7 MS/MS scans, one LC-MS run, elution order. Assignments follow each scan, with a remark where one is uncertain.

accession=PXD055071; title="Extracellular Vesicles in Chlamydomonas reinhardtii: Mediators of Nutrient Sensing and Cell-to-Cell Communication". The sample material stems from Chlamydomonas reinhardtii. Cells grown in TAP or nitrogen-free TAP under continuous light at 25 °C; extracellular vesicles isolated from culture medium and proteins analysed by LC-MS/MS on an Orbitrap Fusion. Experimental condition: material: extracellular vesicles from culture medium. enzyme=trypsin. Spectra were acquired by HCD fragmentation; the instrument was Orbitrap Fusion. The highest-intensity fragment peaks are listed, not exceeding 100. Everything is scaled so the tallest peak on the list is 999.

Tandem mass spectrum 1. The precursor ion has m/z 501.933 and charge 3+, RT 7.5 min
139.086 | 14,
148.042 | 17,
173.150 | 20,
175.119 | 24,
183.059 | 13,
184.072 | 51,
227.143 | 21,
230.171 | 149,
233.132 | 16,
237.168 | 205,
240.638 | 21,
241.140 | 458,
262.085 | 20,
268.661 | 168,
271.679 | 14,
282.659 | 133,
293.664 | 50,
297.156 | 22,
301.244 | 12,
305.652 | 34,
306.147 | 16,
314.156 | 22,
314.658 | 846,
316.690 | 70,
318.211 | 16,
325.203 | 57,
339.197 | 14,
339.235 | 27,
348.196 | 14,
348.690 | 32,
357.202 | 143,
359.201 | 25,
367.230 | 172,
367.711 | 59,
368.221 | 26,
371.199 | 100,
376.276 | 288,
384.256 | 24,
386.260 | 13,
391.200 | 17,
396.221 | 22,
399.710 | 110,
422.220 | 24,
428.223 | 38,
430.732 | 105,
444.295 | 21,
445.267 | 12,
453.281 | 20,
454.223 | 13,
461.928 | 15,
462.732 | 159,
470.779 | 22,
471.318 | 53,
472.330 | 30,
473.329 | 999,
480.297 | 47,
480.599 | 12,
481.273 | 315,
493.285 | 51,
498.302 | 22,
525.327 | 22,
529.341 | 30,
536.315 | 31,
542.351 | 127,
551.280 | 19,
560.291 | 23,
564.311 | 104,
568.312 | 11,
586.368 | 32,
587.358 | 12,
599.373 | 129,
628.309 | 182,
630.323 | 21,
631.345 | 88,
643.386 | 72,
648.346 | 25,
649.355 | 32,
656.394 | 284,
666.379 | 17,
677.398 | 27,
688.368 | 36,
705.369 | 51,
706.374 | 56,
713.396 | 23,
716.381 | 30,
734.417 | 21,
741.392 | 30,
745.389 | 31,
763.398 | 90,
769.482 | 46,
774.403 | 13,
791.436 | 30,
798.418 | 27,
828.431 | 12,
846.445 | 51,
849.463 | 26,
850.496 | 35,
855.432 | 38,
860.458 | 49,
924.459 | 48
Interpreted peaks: y1 (376.276), y3 (649.355), y4 (706.374), y5 (763.398), b1 (367.230), b2 (481.273), b2++ (241.140), b3 (628.309), b3++ (314.658), b4 (741.392), b4++ (371.199), b5 (798.418), b5++ (399.710), b6 (855.432), b6++ (428.223), y3-H2O (631.345), y4-H2O (688.368), b3-CH4SO (564.311), b3-H2O++ (305.652), b3-NH3++ (306.147), b4-CH4SO (677.398), b5-CH4SO (734.417), b5-NH3++ (391.200), b6-CH4SO (791.436), a1 (339.235), a2 (453.281), a4 (713.396), prec-CH4SO+++ (480.599), cleaved tag (230.171)
Proposed peptides: {"[TMT6plex]-HNM[Oxidation]LGGC[Carbamidomethyl]P[Oxidation]K[TMT6plex]": "90%"}
Modifications: a TMT 6/10/11-plex tag on the N-terminus, oxidation on M3, carbamidomethylation on C7, oxidation on P8 and a TMT 6/10/11-plex tag on K9 | Elemental formula: C57[13C]8H108N16[15N]2O18S2 | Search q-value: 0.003 | Species: Schistosoma japonicum

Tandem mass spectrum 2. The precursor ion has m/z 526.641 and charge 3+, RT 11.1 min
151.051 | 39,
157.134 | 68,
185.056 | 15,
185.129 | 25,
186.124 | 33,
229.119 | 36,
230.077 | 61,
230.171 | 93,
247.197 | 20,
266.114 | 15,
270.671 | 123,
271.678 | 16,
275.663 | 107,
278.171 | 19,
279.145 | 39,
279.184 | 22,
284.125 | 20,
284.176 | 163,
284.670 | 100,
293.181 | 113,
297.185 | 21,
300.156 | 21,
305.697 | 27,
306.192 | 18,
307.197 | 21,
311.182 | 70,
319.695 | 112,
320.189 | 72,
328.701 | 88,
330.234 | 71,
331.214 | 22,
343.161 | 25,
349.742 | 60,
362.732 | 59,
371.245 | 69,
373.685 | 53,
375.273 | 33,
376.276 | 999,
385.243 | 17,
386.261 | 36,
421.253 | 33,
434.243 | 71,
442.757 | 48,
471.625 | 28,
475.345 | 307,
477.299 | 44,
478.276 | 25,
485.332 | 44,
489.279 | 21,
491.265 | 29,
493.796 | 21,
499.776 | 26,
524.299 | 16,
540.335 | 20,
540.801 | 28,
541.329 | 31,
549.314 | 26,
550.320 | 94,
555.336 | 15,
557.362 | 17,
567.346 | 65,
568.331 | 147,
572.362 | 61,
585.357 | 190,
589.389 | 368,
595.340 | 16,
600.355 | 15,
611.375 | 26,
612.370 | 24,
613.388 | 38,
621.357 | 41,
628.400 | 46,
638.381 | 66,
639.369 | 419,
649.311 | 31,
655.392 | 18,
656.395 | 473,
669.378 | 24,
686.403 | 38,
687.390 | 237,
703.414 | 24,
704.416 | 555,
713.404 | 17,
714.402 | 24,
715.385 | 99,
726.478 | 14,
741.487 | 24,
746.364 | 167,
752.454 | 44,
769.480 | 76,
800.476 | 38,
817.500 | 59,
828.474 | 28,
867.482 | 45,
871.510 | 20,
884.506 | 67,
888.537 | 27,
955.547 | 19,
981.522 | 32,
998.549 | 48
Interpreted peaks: y1 (376.276), b3 (585.357), b3++ (293.181), b4 (656.395), b4++ (328.701), b5 (769.480), b5++ (385.243), b6 (884.506), b6++ (442.757), b3-H2O (567.346), b3-NH3 (568.331), b3-H2O++ (284.176), b3-NH3++ (284.670), b4-H2O (638.381), b4-NH3 (639.369), b4-H2O++ (319.695), b4-NH3++ (320.189), b5-NH3 (752.454), b6-NH3 (867.482), b6-NH3++ (434.243), b7-H2O (981.522), b7-H2O++ (491.265), a3 (557.362), a4 (628.400), a5 (741.487)
Proposed peptides: {"[TMT6plex]-ARQALDDAEK[TMT6plex] via the M+3 peak": "75%", "another sequence or form": "25%"}

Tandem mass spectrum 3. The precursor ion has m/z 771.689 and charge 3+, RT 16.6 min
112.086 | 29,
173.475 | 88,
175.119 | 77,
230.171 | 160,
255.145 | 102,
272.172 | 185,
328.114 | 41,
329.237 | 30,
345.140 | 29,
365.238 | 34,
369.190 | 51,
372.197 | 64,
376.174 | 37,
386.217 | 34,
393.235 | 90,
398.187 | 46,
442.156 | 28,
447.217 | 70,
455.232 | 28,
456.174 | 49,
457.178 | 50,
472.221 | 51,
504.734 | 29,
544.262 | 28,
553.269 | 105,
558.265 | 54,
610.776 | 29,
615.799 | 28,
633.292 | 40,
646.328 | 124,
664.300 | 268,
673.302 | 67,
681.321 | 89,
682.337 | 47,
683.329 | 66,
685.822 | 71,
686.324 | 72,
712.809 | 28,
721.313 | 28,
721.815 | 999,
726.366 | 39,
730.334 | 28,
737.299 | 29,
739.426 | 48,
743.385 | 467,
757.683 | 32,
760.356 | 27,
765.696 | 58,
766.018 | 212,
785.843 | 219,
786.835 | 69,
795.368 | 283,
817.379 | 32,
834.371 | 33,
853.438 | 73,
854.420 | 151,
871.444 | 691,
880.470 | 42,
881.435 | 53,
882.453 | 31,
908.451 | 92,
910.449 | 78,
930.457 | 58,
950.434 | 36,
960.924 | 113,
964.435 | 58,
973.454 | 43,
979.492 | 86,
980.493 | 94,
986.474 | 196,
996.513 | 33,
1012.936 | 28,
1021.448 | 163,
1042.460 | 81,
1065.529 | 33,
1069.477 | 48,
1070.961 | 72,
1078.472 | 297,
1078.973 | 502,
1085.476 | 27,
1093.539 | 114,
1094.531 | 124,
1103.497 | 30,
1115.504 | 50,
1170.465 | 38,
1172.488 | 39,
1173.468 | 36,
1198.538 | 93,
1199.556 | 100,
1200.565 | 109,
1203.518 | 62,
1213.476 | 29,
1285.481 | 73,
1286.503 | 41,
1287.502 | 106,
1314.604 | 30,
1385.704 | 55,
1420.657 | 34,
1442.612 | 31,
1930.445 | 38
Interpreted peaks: y1 (175.119), y2 (272.172), y3 (386.217), y5 (646.328), y6 (743.385), y6++ (372.197), y7 (871.444), y8 (986.474), y10++ (610.776), y16++ (960.924), b1 (393.235), b2 (553.269), b3 (681.321), b4 (795.368), b5 (908.451), b6 (979.492), b7 (1093.539), b10 (1442.612), y2-NH3 (255.145), y3-NH3 (369.190), y6-NH3 (726.366), y7-NH3 (854.420), y10-NH3 (1203.518), b3-NH3 (664.300), a1 (365.238), prec-H2O+++ (765.696), prec-NH3+++ (766.018), int(PPYN) (472.221), R-NH3 immonium (112.086), cleaved tag (230.171), b6 13C (980.493)
Proposed peptides: {"[TMT6plex]-YC[Carbamidomethyl]QNIANPDDQPPYNPR + a sodium ion in place of a proton (+21.982 Da) (site open)": "90%"}
Species: Chlamydomonas reinhardtii

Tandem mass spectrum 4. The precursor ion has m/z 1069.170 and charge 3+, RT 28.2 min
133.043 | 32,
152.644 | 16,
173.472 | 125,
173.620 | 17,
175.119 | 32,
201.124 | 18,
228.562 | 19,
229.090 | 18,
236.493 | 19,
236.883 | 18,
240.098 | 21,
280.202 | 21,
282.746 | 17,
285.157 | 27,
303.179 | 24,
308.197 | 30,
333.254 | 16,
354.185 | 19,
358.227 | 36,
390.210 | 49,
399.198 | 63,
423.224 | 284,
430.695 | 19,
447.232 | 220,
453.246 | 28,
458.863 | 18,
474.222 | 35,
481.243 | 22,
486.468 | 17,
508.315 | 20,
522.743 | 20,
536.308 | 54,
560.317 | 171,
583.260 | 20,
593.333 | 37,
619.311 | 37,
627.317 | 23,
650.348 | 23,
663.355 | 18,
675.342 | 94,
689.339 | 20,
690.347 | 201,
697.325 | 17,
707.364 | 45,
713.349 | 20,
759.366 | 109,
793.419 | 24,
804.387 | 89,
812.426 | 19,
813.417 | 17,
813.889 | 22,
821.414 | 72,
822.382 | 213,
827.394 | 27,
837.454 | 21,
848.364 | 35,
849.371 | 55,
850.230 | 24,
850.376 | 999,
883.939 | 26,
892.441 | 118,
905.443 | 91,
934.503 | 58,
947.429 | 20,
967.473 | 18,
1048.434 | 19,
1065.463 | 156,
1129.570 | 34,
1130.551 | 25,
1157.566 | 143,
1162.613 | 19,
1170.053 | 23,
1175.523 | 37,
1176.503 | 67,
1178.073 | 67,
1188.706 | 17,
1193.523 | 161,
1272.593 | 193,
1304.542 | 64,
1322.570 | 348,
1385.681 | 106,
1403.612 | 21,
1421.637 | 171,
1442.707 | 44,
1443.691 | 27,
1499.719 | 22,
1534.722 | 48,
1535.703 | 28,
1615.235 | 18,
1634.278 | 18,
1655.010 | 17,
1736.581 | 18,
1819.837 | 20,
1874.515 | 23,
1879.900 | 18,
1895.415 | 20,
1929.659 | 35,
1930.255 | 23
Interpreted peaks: y1 (175.119), y2 (303.179), y3 (390.210), y4 (447.232), y5 (560.317), y6 (675.342), y7 (804.387), y8 (905.443), y9 (1065.463), y10 (1193.523), y11 (1322.570), y12 (1421.637), y13 (1534.722), y17 (1819.837), y22++ (1178.073), b1 (358.227), b3 (619.311), b4 (690.347), b5 (850.376), b6 (947.429), b8 (1157.566), b9 (1272.593), b10 (1385.681), b11 (1442.707), b12 (1499.719), y9-NH3 (1048.434), y10-H2O (1175.523), y10-NH3 (1176.503), a5 (822.382), a8 (1129.570), int(GNL) (285.157), int(PPL) (308.197), int(PPLD) (423.224), int(PPLDL) (536.308), int(PPLDLG) (593.333), C(cam) immonium (133.043)
Proposed peptides: {"[TMT6plex]-QC[Carbamidomethyl]TAC[Carbamidomethyl]PPLDLGGGNLVEQC[Carbamidomethyl]TEDLGSQR via the M+1 peak": "99%"}
Modifications: a TMT 6/10/11-plex tag on the N-terminus, carbamidomethylation on C2, carbamidomethylation on C5 and carbamidomethylation on C19 | Elemental formula: C127[13C]4H215N38[15N]O48S3 | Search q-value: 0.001

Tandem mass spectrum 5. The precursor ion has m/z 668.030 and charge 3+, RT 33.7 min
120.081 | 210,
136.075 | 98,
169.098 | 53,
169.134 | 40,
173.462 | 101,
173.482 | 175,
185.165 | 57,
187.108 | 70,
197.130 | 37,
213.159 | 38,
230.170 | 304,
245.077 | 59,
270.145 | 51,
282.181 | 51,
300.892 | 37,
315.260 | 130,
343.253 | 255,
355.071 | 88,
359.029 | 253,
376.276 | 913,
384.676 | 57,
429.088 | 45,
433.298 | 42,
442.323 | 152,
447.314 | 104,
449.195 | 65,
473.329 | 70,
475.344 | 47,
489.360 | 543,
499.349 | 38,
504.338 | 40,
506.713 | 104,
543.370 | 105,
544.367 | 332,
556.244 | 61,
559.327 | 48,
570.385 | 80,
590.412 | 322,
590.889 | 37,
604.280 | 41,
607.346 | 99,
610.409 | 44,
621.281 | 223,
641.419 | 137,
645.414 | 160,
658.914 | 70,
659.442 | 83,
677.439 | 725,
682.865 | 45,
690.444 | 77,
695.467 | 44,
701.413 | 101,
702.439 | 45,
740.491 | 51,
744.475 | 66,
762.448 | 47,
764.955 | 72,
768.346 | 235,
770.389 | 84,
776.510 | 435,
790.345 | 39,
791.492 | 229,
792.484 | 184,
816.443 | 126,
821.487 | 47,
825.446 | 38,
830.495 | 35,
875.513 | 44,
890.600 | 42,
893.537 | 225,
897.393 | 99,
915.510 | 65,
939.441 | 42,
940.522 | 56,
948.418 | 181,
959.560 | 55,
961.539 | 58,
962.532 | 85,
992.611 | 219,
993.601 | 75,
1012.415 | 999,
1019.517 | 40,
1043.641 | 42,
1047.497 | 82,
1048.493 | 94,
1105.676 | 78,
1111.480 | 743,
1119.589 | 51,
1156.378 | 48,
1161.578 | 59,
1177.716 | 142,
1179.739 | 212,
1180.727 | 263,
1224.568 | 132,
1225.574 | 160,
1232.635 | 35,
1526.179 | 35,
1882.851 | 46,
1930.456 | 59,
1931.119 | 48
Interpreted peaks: y1 (376.276), y2 (489.360), y3 (590.412), y4 (677.439), y5 (776.510), b3 (621.281), b4 (768.346), b5 (897.393), b6 (1012.415), b7 (1111.480), b8 (1224.568), b6-CH4SO (948.418), int(VS-H2O) (169.098), int(VI-CO) (185.165), int(VS) (187.108), int(VI) (213.159), int(ED) (245.077), F immonium (120.081), cleaved tag (230.170), b8 13C (1225.574)
Proposed peptides: {"[TMT6plex]-DM[Oxidation]EFEDVIVSTIK[TMT6plex] via the M+2 peak": "99%"}
Modifications: a TMT 6/10/11-plex tag on the N-terminus, oxidation on M2 and a TMT 6/10/11-plex tag on K13 | Elemental formula: C83[13C]8H148N16[15N]2O29S | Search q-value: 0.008

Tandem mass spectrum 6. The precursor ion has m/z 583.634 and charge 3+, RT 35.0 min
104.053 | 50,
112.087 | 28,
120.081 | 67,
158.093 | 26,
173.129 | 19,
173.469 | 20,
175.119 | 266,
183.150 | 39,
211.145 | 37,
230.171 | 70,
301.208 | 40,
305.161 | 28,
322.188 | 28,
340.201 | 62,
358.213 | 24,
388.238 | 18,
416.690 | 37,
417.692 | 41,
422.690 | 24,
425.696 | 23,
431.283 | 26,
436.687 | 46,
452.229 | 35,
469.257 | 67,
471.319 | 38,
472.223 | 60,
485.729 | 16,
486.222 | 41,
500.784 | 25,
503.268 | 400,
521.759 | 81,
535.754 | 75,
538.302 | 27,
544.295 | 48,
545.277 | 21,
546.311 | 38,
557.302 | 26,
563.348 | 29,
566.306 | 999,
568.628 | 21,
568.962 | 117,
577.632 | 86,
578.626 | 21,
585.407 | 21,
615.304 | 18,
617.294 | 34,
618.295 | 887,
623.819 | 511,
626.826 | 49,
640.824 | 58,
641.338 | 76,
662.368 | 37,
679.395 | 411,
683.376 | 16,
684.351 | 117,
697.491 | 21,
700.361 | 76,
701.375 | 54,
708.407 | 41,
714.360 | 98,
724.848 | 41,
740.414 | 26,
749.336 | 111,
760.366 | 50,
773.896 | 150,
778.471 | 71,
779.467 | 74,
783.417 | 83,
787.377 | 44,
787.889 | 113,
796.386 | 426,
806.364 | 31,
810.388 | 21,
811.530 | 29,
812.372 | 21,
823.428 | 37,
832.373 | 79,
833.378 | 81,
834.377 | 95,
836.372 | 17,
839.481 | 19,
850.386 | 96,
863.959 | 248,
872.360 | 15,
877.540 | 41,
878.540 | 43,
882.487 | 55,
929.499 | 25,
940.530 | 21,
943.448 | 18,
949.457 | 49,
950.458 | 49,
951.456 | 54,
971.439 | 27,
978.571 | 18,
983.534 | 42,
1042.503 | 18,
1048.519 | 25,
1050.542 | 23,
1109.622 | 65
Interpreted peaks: none made
Proposed peptides: no reliable match

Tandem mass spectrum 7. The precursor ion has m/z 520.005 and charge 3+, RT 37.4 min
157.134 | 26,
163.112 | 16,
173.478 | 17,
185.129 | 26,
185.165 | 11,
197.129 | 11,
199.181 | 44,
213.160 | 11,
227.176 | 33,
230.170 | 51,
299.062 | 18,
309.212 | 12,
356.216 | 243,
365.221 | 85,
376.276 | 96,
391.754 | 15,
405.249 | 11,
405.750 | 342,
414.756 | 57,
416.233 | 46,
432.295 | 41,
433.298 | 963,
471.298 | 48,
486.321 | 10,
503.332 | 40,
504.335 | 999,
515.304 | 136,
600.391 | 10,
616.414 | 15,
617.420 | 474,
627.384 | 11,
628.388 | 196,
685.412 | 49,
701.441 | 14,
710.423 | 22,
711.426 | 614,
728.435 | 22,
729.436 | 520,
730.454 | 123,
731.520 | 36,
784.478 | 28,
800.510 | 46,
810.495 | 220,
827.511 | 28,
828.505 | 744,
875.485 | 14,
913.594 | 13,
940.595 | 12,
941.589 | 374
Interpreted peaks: y1 (376.276), y2 (433.298), y3 (504.335), y4 (617.420), y4++ (309.212), b2 (416.233), b3 (515.304), b4 (628.388), b5 (729.436), b6 (828.505), b7 (941.589), y3-H2O (486.321), y4-NH3 (600.391), y7-NH3 (913.594), b5-H2O (711.426), b6-H2O (810.495), a5 (701.441), a6 (800.510), int(LA-CO) (157.134), int(LA) (185.129), int(VL-CO) (185.165), int(LL-CO) (199.181), int(VL) (213.160), int(LL) (227.176), cleaved tag (230.170)
Proposed peptides: {"[TMT6plex]-ADVLTVLLAGK[TMT6plex]": "99%"}
Modifications: a TMT 6/10/11-plex tag on the N-terminus and a TMT 6/10/11-plex tag on K11 | Elemental formula: C66[13C]8H130N14[15N]2O19 | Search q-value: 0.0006 | Termini: one end was not made by the enzyme